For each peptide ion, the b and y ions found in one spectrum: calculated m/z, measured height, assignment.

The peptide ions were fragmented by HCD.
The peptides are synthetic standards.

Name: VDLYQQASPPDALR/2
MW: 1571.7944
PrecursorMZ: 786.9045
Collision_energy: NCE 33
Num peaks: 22
175.1190 150 y(1)
215.1026 167 b(2)
288.2030 39 y(2)
328.1867 374 b(3)
359.2401 316 y(3)
378.2060 10 y(7) 2+
474.2671 35 y(4)
491.2500 45 b(4)
571.3198 104 y(5)
619.3086 42 b(5)
668.3726 999 y(6)
747.3672 25 b(6)
755.4046 724 y(7)
818.4043 24 b(7)
826.4418 757 y(8)
954.5003 638 y(9)
1002.4891 7 b(9)
1082.5588 391 y(10)
1214.5688 10 b(11)
1245.6222 142 y(11)
1358.7063 22 y(12)
1473.7333 14 y(13)

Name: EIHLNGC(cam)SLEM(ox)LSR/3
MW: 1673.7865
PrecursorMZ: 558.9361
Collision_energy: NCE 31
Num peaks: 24
175.1190 603 y(1)
243.1339 287 b(2)
261.6389 28 y(4) 2+
262.1510 558 y(2)
304.1635 163 b(5) 2+
326.1602 99 y(5) 2+
332.6743 10 b(6) 2+
375.2350 563 y(3)
380.1928 171 b(3)
382.7022 98 y(6) 2+
412.6896 45 b(7) 2+
426.2182 123 y(7) 2+
512.7477 51 b(9) 2+
522.2704 471 y(4)
607.3198 97 b(5)
651.3130 999 y(5)
664.3413 250 b(6)
716.8372 47 y(12) 2+
750.8447 19 b(13) 2+
764.3971 244 y(6)
824.3719 27 b(7)
851.4291 152 y(7)
1011.4598 6 y(8)
1068.4812 6 y(9)

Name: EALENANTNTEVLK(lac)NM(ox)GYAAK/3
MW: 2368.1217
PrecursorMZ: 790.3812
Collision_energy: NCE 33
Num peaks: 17
147.1128 722 y(1)
201.0870 734 b(2)
218.1499 344 y(2)
289.1870 604 y(3)
314.1711 205 b(3)
452.2504 211 y(4)
485.7368 230 y(8) 2+
509.2718 449 y(5)
542.2788 140 y(9) 2+
628.2937 149 b(6)
656.3073 295 y(6)
770.3502 999 y(7)
843.3843 141 b(8)
970.4662 974 y(8)
1083.5503 867 y(9)
1182.6188 320 y(10)
1187.5175 187 b(11)

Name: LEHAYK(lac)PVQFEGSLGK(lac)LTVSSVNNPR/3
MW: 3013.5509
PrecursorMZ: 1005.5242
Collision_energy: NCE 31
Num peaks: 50
175.1190 182 y(1)
243.1339 109 b(2)
272.1717 431 y(2)
380.1928 54 b(3)
386.2146 195 y(3)
436.7329 16 y(8) 2+
451.2299 104 b(4)
456.2347 39 b(7) 2+
500.2576 237 y(4)
505.7689 17 b(8) 2+
569.7982 42 b(9) 2+
599.3260 128 y(5)
614.2933 102 b(5)
686.3580 313 y(6)
707.8537 99 b(11) 2+
728.9095 20 y(13) 2+
736.3644 20 b(12) 2+
773.3900 999 y(7)
779.8804 31 b(13) 2+
800.9363 11 y(15) 2+
814.4094 405 b(6)
836.4225 32 b(14) 2+
864.9332 57 b(15) 2+
872.4584 533 y(8)
964.9913 118 b(16) 2+
973.5061 828 y(9)
1003.0211 14 y(18) 2+
1010.5306 284 b(8)
1021.5333 44 b(17) 2+
1072.0571 77 b(18) 2+
1086.5902 464 y(10)
1101.0817 10 y(20) 2+
1121.5913 10 b(19) 2+
1138.5891 177 b(9)
1165.1073 42 b(20) 2+
1201.1398 42 y(21) 2+
1285.6576 23 b(10)
1286.7063 109 y(11)
1343.7278 327 y(12)
1372.2006 24 b(24) 2+
1386.7194 21 y(24) 2+
1414.7002 21 b(11)
1456.8118 18 y(13)
1471.7216 18 b(12)
1543.8439 6 y(14)
1558.7537 40 b(13)
1600.8654 4 y(15)
1671.8376 21 b(14)
1728.8591 74 b(15)
1876.9763 12 y(17)

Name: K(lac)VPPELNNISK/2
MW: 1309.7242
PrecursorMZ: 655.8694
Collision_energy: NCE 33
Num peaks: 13
147.1128 166 y(1)
234.1448 99 y(2)
300.1918 135 b(2)
347.2289 15 y(3)
397.2445 24 b(3)
457.7507 259 y(8) 2+
461.2718 15 y(4)
506.2771 953 y(9) 2+
575.3148 56 y(5)
688.3988 96 y(6)
817.4414 110 y(7)
914.4942 296 y(8)
1011.5469 999 y(9)

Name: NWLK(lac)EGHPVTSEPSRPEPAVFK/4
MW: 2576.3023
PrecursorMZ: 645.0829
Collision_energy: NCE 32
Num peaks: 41
147.1128 511 y(1)
197.1284 128 y(3) 2+
294.1812 470 y(2)
301.1295 624 b(2)
313.1557 41 b(7) 3+
372.1898 93 b(5) 2+
393.2496 72 y(3)
400.7005 9 b(6) 2+
412.2120 40 b(10) 3+
414.2136 223 b(3)
547.6263 250 y(15) 3+
561.3395 109 y(5)
564.3140 313 y(10) 2+
567.2905 23 b(9) 2+
612.3197 324 y(17) 3+
628.8353 31 y(11) 2+
655.3339 231 y(18) 3+
661.3304 59 b(11) 2+
672.3513 31 y(12) 2+
722.0393 964 y(19) 3+
722.8752 140 y(13) 2+
725.8517 10 b(12) 2+
743.3723 43 b(5)
759.7339 999 y(20) 3+
772.4094 63 y(14) 2+
787.4349 13 y(7)
800.3937 28 b(6)
820.9358 948 y(15) 2+
889.4652 36 y(16) 2+
917.9760 156 y(17) 2+
937.4526 20 b(7)
982.4973 108 y(18) 2+
1008.9923 39 b(17) 2+
1082.5553 20 y(19) 2+
1127.6207 54 y(10)
1133.5739 23 b(9)
1142.5715 7 b(20) 2+
1343.6954 5 y(12)
1444.7430 9 y(13)
1450.6962 11 b(12)
1640.8643 12 y(15)

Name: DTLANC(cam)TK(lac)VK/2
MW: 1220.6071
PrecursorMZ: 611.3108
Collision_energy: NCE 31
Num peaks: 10
147.1128 665 y(1)
217.0819 999 b(2)
246.1812 249 y(2)
330.1660 572 b(3)
401.2031 261 b(4)
411.2129 66 y(6) 2+
446.2973 203 y(3)
547.3450 492 y(4)
707.3756 16 y(5)
892.4557 9 y(7)

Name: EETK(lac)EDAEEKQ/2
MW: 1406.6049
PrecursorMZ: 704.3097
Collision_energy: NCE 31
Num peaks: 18
147.0764 796 y(1)
259.0925 434 b(2)
275.1714 999 y(2)
360.1401 93 b(3)
404.2140 633 y(3)
524.7433 18 y(8) 2+
533.2566 238 y(4)
560.2562 52 b(4)
575.2672 174 y(9) 2+
604.2937 295 y(5)
689.2988 162 b(5)
719.3206 316 y(6)
848.3632 902 y(7)
875.3629 28 b(7)
1004.4055 16 b(8)
1048.4794 198 y(8)
1149.5270 236 y(9)
1261.5431 9 b(10)